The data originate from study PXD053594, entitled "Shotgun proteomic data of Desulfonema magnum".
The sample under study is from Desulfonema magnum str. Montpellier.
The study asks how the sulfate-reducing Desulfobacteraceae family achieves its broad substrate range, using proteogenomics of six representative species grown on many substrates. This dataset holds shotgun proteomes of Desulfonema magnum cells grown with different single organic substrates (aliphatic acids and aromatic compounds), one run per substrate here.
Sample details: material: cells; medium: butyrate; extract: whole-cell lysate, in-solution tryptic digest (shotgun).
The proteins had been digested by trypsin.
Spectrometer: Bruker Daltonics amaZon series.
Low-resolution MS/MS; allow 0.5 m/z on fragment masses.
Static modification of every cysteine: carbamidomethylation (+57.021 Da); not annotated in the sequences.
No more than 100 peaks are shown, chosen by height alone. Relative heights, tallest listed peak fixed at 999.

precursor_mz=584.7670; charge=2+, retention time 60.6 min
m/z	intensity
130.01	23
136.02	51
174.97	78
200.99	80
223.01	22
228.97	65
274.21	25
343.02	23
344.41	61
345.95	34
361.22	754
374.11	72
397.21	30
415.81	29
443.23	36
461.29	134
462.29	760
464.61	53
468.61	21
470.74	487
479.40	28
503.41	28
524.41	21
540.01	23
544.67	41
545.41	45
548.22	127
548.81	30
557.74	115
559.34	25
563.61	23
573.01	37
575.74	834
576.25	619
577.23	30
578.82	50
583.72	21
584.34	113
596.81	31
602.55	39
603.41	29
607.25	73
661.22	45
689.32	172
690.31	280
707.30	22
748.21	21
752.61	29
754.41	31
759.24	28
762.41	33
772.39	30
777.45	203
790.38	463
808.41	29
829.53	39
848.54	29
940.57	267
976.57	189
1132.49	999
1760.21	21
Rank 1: EVYSDLTGER (prob. 0.99)
Modified residues: none; Molecular formula: C49H77N13O20; Calculated mass: 1167.5408 Da; Precursor mass error: -18.2 ppm; Bonds covered: 6 of 9; Source protein: Ketol-acid reductoisomerase (ilvC, A0A975GLE7); Position in protein: 204-213; Residues the ladder does not order: E1-V2, D5-L6, G8-E9
Labelled peaks:
575.74,parent-H2O++
462.29,y4
361.22,y3
470.74,y8++
790.38,b7-H2O
690.31,y6
940.57,y8
777.45,y7
976.57,b9-H2O
689.32,b6-H2O
461.29,b4-H2O
200.99,a2
174.97,y1
374.11,b3-H2O
228.97,b2
136.02,immonium Y
345.95,y6++
808.41,b7
479.40,b4
707.30,b6